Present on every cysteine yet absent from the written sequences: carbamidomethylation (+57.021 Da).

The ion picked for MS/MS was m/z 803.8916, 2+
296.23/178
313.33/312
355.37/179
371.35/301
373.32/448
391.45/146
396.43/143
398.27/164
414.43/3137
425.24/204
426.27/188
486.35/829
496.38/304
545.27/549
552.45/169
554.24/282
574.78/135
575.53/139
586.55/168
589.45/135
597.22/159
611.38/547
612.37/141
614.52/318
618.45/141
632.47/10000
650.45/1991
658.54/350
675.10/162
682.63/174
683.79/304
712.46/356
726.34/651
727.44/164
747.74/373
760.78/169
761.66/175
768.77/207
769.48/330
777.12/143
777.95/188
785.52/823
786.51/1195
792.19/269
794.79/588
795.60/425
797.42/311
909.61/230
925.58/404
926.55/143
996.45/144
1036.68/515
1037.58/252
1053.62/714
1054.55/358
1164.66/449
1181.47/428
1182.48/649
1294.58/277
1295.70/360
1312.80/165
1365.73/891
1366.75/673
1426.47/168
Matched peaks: 313.33 = b3; 425.24 = y3; 496.38 = y4; 554.24 = b5; 611.38 = y5; 612.37 = y5 M+1; 726.34 = y6; 727.44 = y6 M+1; 797.42 = y7; 925.58 = y8; 926.55 = y8 M+1; 1053.62 = y9; 1054.55 = y9 M+1; 1181.47 = y10; 1182.48 = b11; 1365.73 = y12; 1366.75 = y12 M+1
Assignment: IQALQQQADDAEDR(+6.02)
How sure: 0.99
PTMs: a heavy SILAC label on R14
Molecular formula: C58[13C]6H105N21O27
Monoisotopic mass: 1605.7690 Da
Mass error: -0.2 ppm
Share of listed intensity explained: 20%
Bond coverage: 10 of 13
Source protein: Tropomyosin alpha-4 chain (Tpm4, Q6IRU2)
Position in protein: 14-27
Protein's organism: Mus musculus

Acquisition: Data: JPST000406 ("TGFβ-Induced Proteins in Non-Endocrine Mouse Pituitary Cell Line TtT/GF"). The sample was prepared from Mus musculus. Recorded for this sample: strain: TtT/GF; material: cultured cells; silac mix: vehicle (light) and SB431542 TGFβ receptor I inhibitor (heavy); fraction: fraction 7. Protein digestion was performed with trypsin. MS instrument: LTQ Orbitrap. Low-resolution MS/MS; allow 0.5 m/z on fragment masses.